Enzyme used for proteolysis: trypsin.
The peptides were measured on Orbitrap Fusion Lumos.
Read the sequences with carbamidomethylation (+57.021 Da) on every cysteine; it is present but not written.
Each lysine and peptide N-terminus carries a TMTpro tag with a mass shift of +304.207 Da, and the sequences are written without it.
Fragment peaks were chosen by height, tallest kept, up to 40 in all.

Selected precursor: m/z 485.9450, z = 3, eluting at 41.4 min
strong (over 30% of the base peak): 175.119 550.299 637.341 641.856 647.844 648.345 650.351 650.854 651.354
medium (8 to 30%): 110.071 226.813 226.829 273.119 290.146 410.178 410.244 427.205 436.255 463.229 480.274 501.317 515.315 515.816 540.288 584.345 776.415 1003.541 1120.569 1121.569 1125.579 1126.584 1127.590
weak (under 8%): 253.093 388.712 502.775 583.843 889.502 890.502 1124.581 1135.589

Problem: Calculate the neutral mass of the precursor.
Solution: Computed: 1454.813 Da. Method: (m/z − 1.00728) × 3.

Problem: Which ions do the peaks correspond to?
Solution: [(175.12, "y1"), (290.15, "y2"), (427.21, "y3"), (540.29, "y4"), (637.34, "y5"), (436.26, "b1"), (550.30, "b2"), (410.24, "b4^2"), (515.32, "b6^2"), (583.84, "b7^2"), (273.12, "y2-NH3"), (410.18, "y3-NH3"), (776.42, "y6-NH3"), (388.71, "y6-NH3^2"), (889.50, "y7-NH3"), (1003.54, "y8-NH3"), (253.09, "internal HD"), (463.23, "internal PLHD"), (110.07, "immonium H"), (515.82, "b6^2 M+1"), (890.50, "y7-NH3 M+1")]

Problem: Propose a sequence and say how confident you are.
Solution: MNIRPLHDR 99%

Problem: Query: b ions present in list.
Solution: b1, b2, b4, b6 and b7.